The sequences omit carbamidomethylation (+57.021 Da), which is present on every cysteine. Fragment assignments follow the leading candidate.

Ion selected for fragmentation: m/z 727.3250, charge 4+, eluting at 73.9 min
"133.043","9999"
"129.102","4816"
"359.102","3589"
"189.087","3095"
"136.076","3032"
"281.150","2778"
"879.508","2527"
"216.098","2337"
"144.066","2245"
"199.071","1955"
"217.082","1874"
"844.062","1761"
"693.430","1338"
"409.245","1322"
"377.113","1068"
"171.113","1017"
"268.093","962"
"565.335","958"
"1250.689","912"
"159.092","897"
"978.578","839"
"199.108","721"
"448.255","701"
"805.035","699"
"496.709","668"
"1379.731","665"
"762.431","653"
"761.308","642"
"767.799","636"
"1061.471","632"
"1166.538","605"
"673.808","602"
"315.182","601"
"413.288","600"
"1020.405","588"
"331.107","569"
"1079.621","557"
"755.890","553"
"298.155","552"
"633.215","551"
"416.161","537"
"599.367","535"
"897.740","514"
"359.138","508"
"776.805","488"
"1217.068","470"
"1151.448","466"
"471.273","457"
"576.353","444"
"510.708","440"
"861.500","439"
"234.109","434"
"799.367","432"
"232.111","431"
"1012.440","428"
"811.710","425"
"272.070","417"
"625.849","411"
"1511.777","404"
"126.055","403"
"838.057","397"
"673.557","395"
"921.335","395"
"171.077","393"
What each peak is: 281.150 -> y2 +YV, 409.245 -> y3 +K, 565.335 -> y5 +GV, 693.430 -> y6 +K, 879.508 -> y7 +W, 978.578 -> y8 +V, 1079.621 -> y9 +T, 1250.689 -> y11 +GN, 625.849 -> y11++, 1379.731 -> y12 +E, 755.890 -> y13++ +M, 1166.538 -> y20++, 1217.068 -> y21++ +T, 811.710 -> y21+++, 844.062 -> y22+++ +P, 217.082 -> b2 +DT, 377.113 -> b3 +C, 199.071 -> b2-H2O, 359.102 -> b3-H2O, 189.087 -> a2, 171.113 -> internal-PT-CO, 199.108 -> internal-PT, 216.098 -> internal-NT, 315.182 -> internal-WK, 359.138 -> internal-TCP, 413.288 -> internal-KGVK, 416.161 -> internal-CPTG, 448.255 -> internal-GVKY, 471.273 -> internal-VWKG, 633.215 -> internal-PTGCGC, 133.043 -> imm(C(cam)), 136.076 -> imm(Y), 159.092 -> imm(W)
Candidate peptides: {"DTCPTGCGCKCVMEGNTVWKGVKYV": 0.99}
Modified residues: only the fixed ones
Elemental formula: C121H192N34O39S5
Calculated monoisotopic mass: 2905.2689 Da
Explained intensity: 69%
Bond coverage: 14 of 24
Measured neutral mass: 2905.271 Da
Order taken from the database: D1-T2, G6-V12, G15-N16, G21-V22, Y24-V25

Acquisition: Species of origin: Trichoplusia ni. Conditions of this sample: strain: High Five cells; material: purified recombinant human UBR4/KCMF1/CALM1 complex with copurified insect proteins; extract: HisTrap affinity and size-exclusion purification. Peptides were generated by digestion with Asp-N. The instrument was Orbitrap Exploris 480, and the fragmentation method was HCD.